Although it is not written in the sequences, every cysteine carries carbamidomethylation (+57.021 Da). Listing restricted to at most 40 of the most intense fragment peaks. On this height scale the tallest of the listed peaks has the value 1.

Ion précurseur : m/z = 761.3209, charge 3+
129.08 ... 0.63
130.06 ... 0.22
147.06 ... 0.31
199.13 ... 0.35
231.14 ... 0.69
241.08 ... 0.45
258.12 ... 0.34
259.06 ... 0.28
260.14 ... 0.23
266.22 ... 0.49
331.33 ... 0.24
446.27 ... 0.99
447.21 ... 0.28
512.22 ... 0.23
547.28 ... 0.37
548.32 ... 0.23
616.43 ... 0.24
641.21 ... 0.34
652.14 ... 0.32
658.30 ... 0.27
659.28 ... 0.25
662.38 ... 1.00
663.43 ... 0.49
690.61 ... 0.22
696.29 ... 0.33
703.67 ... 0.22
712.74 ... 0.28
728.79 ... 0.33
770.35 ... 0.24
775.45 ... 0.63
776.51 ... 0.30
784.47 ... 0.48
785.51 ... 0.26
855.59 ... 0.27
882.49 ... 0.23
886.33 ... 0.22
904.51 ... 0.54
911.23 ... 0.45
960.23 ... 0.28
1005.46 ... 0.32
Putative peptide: none found
Measured neutral mass: 2280.941 Da

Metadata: The sample derives from Homo sapiens. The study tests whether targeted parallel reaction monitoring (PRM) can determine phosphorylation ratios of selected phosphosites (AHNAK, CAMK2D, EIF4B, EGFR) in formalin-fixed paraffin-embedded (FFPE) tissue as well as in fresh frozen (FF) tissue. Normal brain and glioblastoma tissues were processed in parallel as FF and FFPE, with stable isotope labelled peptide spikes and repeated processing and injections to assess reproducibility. Conditions of this sample: material: fresh frozen brain tissue; clinical group: normal brain. The mass spectrometer used for acquisition was Orbitrap Fusion Lumos. Low-resolution MS/MS; allow 0.5 m/z on fragment masses.